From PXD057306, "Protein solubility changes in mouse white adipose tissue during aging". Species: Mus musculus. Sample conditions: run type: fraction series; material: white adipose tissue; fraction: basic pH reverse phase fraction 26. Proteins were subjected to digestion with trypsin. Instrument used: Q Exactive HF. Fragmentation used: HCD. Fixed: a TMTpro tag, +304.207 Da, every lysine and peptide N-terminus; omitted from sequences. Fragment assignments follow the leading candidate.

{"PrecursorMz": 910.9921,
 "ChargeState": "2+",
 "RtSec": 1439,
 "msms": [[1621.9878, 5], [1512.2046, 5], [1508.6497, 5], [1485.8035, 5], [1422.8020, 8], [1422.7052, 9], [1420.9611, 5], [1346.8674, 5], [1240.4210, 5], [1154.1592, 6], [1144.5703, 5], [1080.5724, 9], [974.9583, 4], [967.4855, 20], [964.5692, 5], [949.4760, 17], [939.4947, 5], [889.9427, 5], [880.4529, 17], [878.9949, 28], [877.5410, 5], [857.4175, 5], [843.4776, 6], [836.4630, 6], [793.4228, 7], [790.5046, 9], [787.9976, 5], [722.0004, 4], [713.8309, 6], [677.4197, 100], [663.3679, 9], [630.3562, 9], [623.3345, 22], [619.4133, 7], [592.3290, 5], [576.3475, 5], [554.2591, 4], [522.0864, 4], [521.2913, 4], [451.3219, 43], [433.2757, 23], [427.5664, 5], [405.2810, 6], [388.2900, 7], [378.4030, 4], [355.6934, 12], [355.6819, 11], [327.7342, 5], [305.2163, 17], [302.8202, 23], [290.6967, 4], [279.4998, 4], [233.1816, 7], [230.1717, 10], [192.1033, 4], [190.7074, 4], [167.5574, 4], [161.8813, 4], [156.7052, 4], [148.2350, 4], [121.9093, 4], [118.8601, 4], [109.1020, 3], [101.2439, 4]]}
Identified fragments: 305.2163 intact tag; 405.2810 a1; 433.2757 b1; 451.3219 y1; 630.3562 b3-CH4SO; 677.4197 y3; 790.5046 y4; 793.4228 b4-CH4SO; 857.4175 b4; 877.5410 y5; 878.9949 p-CH4SO 2+; 880.4529 b5-CH4SO; 964.5692 y6; 967.4855 b6-CH4SO; 1080.5724 b7-CH4SO; 1144.5703 b7
Candidate: QM[+15.9949]NYSSLPEK - 98%
Mods: oxidation on M2 | Theoretical neutral mass: 1819.9635 Da | Precursor mass error: +3.4 ppm | Share of listed intensity explained: 50% | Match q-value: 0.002 | Protein match: Ras-related protein Rap-2c (Rap2c, Q8BU31) | Protein positions: 163-172 | Taxon: Mus musculus | Neutral mass: 1819.970 Da